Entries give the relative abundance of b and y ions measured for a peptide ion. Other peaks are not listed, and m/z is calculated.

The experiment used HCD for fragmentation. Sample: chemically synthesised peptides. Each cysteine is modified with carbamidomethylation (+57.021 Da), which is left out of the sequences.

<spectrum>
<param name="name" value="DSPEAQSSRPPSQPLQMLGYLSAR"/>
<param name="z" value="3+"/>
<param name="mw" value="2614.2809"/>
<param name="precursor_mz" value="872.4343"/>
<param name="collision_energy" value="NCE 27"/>
<mzs>175.119 203.066 246.156 300.119 333.188 390.224 429.162 446.272 500.199 519.774 576.768 609.336 620.284 624.842 628.257 666.357 684.313 688.871 715.289 779.441 789.381 802.321 829.440 853.411 907.491 910.482 918.931 951.007 958.422 994.523 1003.984 1038.540 1058.552 1094.071 1151.624 1158.592 1207.118 1239.560 1248.677 1367.619 1376.735 1577.755 1657.873</mzs>
<intensities>5 4 2 2 7 1 16 7 21 2 2 9 1 24 8 52 4 5 3 26 3 1 56 5 15 32 3 30 31 100 2 32 83 77 5 20 15 2 31 18 1 2 2</intensities>
<annotation>"y1" "b2" "y2" "b3" "y3" "y7^2+" "b4" "y4" "b5" "y9^2+" "b11^2+" "y5" "b12^2+" "y11^2+" "b6" "y6" "b13^2+" "y12^2+" "b7" "y7" "b15^2+" "b8" "y15^2+" "b16^2+" "y16^2+" "y8" "b17^2+" "y17^2+" "b9" "y18^2+" "b19^2+" "y9" "y19^2+" "y20^2+" "y10" "y21^2+" "y22^2+" "b12" "y11" "b13" "y12" "b15" "y15"</annotation>
</spectrum>

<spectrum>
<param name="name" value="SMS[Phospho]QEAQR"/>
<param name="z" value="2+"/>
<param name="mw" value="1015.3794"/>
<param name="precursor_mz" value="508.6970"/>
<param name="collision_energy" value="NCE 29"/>
<mzs>175.119 219.080 303.178 374.215 503.257 631.316 798.314</mzs>
<intensities>52 56 27 79 99 52 100</intensities>
<annotation>"y1" "b2" "y2" "y3" "y4" "y5" "y6"</annotation>
</spectrum>

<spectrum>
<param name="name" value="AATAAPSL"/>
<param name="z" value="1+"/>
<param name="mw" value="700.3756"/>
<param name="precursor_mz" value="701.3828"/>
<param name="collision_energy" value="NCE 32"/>
<mzs>132.102 143.081 219.134 244.129 315.166 316.187 386.203 387.224 570.288</mzs>
<intensities>7 5 11 16 31 100 17 14 5</intensities>
<annotation>"y1" "b2" "y2" "b3" "b4" "y3" "b5" "y4" "b7"</annotation>
</spectrum>

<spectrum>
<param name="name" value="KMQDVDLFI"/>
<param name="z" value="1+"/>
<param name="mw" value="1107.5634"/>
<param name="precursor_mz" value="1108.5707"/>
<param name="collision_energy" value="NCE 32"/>
<mzs>260.143 388.201 503.228 602.297 717.324 830.408 977.476</mzs>
<intensities>15 36 64 67 100 56 43</intensities>
<annotation>"b2" "b3" "b4" "b5" "b6" "b7" "b8"</annotation>
</spectrum>

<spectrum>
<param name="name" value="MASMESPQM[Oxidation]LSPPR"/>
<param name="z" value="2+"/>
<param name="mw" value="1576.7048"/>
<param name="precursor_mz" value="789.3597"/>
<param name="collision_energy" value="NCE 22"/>
<mzs>175.119 203.085 272.172 290.117 369.224 421.157 456.257 471.247 514.763 550.200 569.341 579.285 637.232 644.805 688.321 716.376 723.839 862.343 941.487 1009.379 1028.519 1122.463 1157.562 1209.495 1288.602 1375.634</mzs>
<intensities>1 3 2 10 100 5 34 2 5 19 6 2 16 9 27 2 3 2 65 7 63 20 25 42 5 2</intensities>
<annotation>"y1" "b2" "y2" "b3" "y3" "b4" "y4" "y8^2+" "y9^2+" "b5" "y5" "y10^2+" "b6" "y11^2+" "y12^2+" "y6" "y13^2+" "b8" "y8" "b9" "y9" "b10" "y10" "b11" "y11" "y12"</annotation>
</spectrum>

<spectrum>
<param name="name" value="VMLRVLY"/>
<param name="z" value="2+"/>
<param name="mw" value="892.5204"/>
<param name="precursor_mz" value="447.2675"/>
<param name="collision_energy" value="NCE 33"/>
<mzs>182.081 231.116 250.654 295.165 500.301 550.335 599.370 663.419 712.454 794.459</mzs>
<intensities>22 7 2 3 18 9 13 100 9 69</intensities>
<annotation>"y1" "b2" "b4^2+" "y2" "b4" "y4" "b5" "y5" "b6" "y6"</annotation>
</spectrum>

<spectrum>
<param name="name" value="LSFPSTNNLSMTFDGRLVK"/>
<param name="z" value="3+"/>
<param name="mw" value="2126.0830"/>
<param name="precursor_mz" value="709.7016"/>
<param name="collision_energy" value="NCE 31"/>
<mzs>147.113 201.123 246.181 286.698 359.265 417.745 468.269 572.388 577.305 633.324 687.415 690.869 747.890 798.414 834.483 841.930 861.410 890.457 935.531 941.462 963.991 1007.507 1066.571 1153.603 1266.688 1380.730 1494.773</mzs>
<intensities>11 14 2 2 1 2 3 11 3 2 7 4 5 17 8 29 1 100 9 3 14 14 7 15 5 2 2</intensities>
<annotation>"y1" "b2" "y2" "y5^2+" "y3" "y7^2+" "y8^2+" "y5" "y10^2+" "b6" "y6" "y12^2+" "y13^2+" "y14^2+" "y7" "y15^2+" "b8" "y16^2+" "y8" "b17^2+" "y17^2+" "y18^2+" "y9" "y10" "y11" "y12" "y13"</annotation>
</spectrum>

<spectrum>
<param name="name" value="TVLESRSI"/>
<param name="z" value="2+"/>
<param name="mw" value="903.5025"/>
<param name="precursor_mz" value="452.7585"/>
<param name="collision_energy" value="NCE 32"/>
<mzs>132.102 201.123 219.134 314.207 462.267 591.310 686.383 704.394 803.462</mzs>
<intensities>3 22 1 1 28 36 2 100 3</intensities>
<annotation>"y1" "b2" "y2" "b3" "y4" "y5" "b6" "y6" "y7"</annotation>
</spectrum>

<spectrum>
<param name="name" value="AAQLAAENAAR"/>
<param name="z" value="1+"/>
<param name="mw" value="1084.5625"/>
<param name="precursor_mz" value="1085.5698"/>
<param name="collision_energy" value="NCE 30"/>
<mzs>175.119 246.156 271.140 317.193 384.224 431.236 455.261 526.298 560.279 631.316 655.341 702.353 769.384 815.437 840.421 911.458 943.496 1014.533</mzs>
<intensities>77 10 28 16 30 100 43 35 5 13 20 13 14 10 38 9 6 6</intensities>
<annotation>"y1" "y2" "b3" "y3" "b4" "y4" "b5" "b6" "y5" "y6" "b7" "y7" "b8" "y8" "b9" "b10" "y9" "y10"</annotation>
</spectrum>

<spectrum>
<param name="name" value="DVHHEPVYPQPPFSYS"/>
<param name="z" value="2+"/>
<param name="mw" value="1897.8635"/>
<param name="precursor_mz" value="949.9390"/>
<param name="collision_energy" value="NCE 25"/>
<mzs>269.113 352.162 489.220 600.266 601.783 618.263 650.309 697.319 698.836 772.370 814.384 815.886 897.418 922.430 977.448 1074.500 1085.494 1202.559 1281.615 1299.612</mzs>
<intensities>2 2 5 6 9 28 7 100 3 6 14 6 6 19 34 1 7 47 1 1</intensities>
<annotation>"y2" "b3" "b4" "y5" "b10^2+" "b5" "b11^2+" "y6" "b12^2+" "b13^2+" "b7" "b14^2+" "b15^2+" "y8" "b8" "b9" "y9" "b10" "y11" "b11"</annotation>
</spectrum>

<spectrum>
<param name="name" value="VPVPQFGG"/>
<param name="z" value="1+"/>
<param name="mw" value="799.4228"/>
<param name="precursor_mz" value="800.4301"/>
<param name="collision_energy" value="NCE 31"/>
<mzs>197.128 280.129 296.197 393.250 408.188 505.241 521.308 604.309 668.377 701.362 725.398</mzs>
<intensities>5 2 3 2 2 100 6 6 7 6 2</intensities>
<annotation>"b2" "y3" "b3" "b4" "y4" "y5" "b5" "y6" "b6" "y7" "b7"</annotation>
</spectrum>

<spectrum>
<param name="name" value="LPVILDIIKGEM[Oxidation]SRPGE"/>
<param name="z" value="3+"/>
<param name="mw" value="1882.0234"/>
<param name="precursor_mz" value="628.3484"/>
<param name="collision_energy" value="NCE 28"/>
<mzs>211.144 302.135 310.213 423.297 503.735 536.381 560.277 616.819 651.408 674.332 692.303 730.874 764.492 787.416 836.951 878.367 885.477 1006.462</mzs>
<intensities>29 4 36 18 13 4 9 18 9 47 4 87 7 100 80 18 38 7</intensities>
<annotation>"b2" "y3" "b3" "b4" "y9^2+" "b5" "y10^2+" "y11^2+" "b6" "y12^2+" "y6" "y13^2+" "b7" "y14^2+" "y15^2+" "y8" "y16^2+" "y9"</annotation>
</spectrum>

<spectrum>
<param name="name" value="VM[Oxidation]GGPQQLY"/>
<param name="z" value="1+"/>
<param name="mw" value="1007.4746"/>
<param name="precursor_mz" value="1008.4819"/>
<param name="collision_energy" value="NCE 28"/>
<mzs>182.081 247.111 304.133 361.154 423.224 458.207 586.265 648.335 705.357 714.324 762.378 827.408 909.413</mzs>
<intensities>5 7 4 19 11 5 53 72 14 89 37 100 13</intensities>
<annotation>"y1" "b2" "b3" "b4" "y3" "b5" "b6" "y5" "y6" "b7" "y7" "b8" "y8"</annotation>
</spectrum>

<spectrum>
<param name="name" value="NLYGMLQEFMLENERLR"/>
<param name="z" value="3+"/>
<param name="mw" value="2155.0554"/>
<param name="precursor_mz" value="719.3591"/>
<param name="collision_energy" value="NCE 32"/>
<mzs>175.119 228.134 288.203 391.198 444.304 448.219 530.782 604.316 668.838 687.390 732.867 789.409 816.432 854.929 883.440 929.516 964.971 1021.514 1060.557 1207.625 1336.668</mzs>
<intensities>14 25 5 12 6 1 2 10 8 6 16 22 1 9 73 2 100 1 2 2 1</intensities>
<annotation>"y1" "b2" "y2" "b3" "y3" "b4" "y8^2+" "y9^2+" "y10^2+" "y5" "y11^2+" "y12^2+" "y6" "y13^2+" "y14^2+" "y7" "y15^2+" "y16^2+" "y8" "y9" "y10"</annotation>
</spectrum>